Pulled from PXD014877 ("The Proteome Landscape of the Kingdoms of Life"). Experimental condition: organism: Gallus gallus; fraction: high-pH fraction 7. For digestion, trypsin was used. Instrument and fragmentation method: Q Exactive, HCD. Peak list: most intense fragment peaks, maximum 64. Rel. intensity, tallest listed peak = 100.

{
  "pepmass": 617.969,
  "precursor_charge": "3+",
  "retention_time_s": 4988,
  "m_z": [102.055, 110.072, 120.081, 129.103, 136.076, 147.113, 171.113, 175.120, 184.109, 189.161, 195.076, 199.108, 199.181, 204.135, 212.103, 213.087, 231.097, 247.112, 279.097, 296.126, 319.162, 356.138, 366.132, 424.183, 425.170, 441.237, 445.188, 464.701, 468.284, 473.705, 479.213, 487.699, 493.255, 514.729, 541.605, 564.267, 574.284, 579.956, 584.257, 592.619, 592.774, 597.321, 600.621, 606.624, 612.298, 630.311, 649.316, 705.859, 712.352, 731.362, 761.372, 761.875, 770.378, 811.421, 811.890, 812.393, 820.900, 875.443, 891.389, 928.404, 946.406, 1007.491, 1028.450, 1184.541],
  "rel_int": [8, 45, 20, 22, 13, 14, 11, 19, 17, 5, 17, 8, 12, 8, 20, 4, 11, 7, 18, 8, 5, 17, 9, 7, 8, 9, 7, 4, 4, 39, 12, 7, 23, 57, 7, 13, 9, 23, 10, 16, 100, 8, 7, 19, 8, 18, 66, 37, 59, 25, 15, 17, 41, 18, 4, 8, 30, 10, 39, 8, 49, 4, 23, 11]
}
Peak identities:
m/z 175.120: y1
m/z 493.255: y4
m/z 630.311: y5
m/z 731.362: y6
m/z 891.389: y7
m/z 1028.450: y8
m/z 514.729: y8++
m/z 564.267: y9++
m/z 1184.541: y10
m/z 592.774: y10++
m/z 649.316: y11++
m/z 705.859: y12++
m/z 770.378: y13++
m/z 820.900: y14++
m/z 579.956: y15+++
m/z 212.103: b2
m/z 584.257: y10-NH3++
m/z 761.372: y13-H2O++
m/z 811.890: y14-H2O++
m/z 812.393: y14-NH3++
m/z 195.076: b2-NH3
m/z 296.126: b3-NH3
m/z 424.183: b4-H2O
m/z 425.170: b4-NH3
m/z 184.109: a2
m/z 612.298: parent-NH3+++
m/z 171.113: IG internal
m/z 199.108: PT internal
m/z 213.087: TE-H2O internal
m/z 231.097: TE internal
m/z 441.237: PTEL internal
m/z 102.055: Imm-E
m/z 110.072: Imm-H
m/z 120.081: Imm-F
m/z 761.875: y13-H2O++ iso1
Sequence: NPTELIGVHC(cam)THGFNR (high, 99%)
PTMs: carbamidomethylation on C10 | Chemical formula: C79H122N26O24S | Bond coverage: 13 of 15 | Protein match: mRNA-capping enzyme (RNGTT, A0A1D5NU93) | Taxon: Gallus gallus | Neutral mass: 1850.885 Da | Order taken from the database: G13-N15